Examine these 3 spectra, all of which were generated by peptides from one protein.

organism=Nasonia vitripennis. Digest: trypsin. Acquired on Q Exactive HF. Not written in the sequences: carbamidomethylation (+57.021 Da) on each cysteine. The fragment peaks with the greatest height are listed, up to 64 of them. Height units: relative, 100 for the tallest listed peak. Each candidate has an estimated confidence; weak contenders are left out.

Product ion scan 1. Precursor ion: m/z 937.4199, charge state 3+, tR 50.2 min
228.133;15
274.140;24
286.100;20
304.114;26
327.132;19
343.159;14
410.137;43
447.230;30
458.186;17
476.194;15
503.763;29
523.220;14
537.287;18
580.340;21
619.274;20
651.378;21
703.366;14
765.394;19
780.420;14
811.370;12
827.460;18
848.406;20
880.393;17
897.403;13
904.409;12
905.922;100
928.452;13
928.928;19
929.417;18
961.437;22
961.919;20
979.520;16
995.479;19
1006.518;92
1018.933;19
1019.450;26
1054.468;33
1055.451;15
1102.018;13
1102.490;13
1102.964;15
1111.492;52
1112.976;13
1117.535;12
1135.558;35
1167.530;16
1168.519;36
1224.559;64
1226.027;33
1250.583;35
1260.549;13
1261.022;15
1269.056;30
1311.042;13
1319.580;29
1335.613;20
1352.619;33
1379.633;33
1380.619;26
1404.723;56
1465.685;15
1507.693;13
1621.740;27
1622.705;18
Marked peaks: y5 580.340, y6 +A 651.378, y7 +E 780.420, y9 +PE 1006.518, y9++ 503.763, y10 +E 1135.558, y11 +D 1250.583, y12 +E 1379.633, y13 +Q 1507.693, y14 +N 1621.740, y14++ 811.370, y15++ +W 904.409, y16++ +N 961.437, y17++ +D 1018.933, y18++ +A 1054.468, y19++ +N 1111.492, y22++ +SDL 1269.056, y23++ +T 1319.580, b3 +TAT 274.140, b5 +SD 476.194, y10-H2O 1117.535, y19-H2O++ 1102.490, y19-NH3++ 1102.964, y22-NH3++ 1260.549, y23-NH3++ 1311.042, b4-H2O 343.159, b5-H2O 458.186, internal-LN 228.133, internal-TSD 304.114
Interpretation: TATSDLNADNWNQEDEPEEAGTFKK (secure, 99%)

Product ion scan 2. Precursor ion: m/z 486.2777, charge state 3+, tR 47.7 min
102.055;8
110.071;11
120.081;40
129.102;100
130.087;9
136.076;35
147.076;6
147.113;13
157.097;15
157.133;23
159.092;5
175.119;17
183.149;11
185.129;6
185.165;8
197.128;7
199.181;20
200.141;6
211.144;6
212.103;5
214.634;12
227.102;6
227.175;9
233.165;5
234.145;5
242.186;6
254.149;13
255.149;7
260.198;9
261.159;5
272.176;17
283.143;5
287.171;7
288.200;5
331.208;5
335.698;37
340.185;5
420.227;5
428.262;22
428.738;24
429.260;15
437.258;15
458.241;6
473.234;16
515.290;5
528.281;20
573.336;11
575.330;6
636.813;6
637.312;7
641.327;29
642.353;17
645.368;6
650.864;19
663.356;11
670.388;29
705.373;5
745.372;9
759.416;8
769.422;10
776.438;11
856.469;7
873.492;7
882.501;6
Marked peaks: y1 +K 147.113, y4 +PND 473.234, y6 +PA 641.327, y7 +K 769.422, y8 +L 882.501, y9++ +F 515.290, y12++ +GTL 650.864, b2 +GV 157.097, y1-NH3 130.087, y12-NH3++ 642.353, b7-H2O 670.388, a2 129.102, F immonium 120.081
Interpretation: GVGTLFLKPAPNDK (secure, 99%)

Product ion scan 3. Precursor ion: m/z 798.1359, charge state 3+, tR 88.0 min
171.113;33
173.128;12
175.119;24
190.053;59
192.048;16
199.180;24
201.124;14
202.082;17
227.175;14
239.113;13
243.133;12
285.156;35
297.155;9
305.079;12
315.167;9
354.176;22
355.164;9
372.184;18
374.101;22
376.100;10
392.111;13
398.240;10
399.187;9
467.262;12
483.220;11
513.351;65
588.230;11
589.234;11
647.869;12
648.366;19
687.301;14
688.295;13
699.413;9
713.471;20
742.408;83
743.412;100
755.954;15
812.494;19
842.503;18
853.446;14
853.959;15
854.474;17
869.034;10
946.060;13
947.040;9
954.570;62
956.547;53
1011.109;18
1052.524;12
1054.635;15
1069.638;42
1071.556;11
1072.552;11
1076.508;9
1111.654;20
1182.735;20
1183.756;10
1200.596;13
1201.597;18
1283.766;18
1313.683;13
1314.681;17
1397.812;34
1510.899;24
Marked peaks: y1 +R 175.119, y4 +PIK 513.351, y6 +SI 713.471, y7 +E 842.503, y8 +N 956.547, y9 +L 1069.638, y10 +L 1182.735, y11 +T 1283.766, y12 +N 1397.812, y12++ 699.413, y13 +L 1510.899, y13++ 755.954, y14++ +L 812.494, y15++ +L 869.034, y17++ +GN 954.570, y18++ +L 1011.109, y19++ +S 1054.635, y20++ +N 1111.654, b2 +AV 171.113, b3 +N 285.156, b4 +S 372.184, y17-NH3++ 946.060, b4-H2O 354.176, b4-NH3 355.164, b5-H2O 467.262, internal-SL-CO 173.128, internal-LL-CO 199.180, internal-SL 201.124, internal-NS 202.082, internal-LL 227.175, internal-NSL-H2O 297.155, internal-NSL 315.167, internal-LGNL 398.240
Interpretation: AVNSLGNLLLNTLLNESIPIKR (secure, 99%)

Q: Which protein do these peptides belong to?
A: RanBD1 domain-containing protein (100121592, A0A7M7G6J7).

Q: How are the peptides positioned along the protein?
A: TATSDLNADNWNQEDEPEEAGTFKK (6-30), GVGTLFLKPAPNDK (429-442), AVNSLGNLLLNTLLNESIPIKR (449-470).

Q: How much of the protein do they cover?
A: They cover 12% of the protein, 61 of its 515 residues.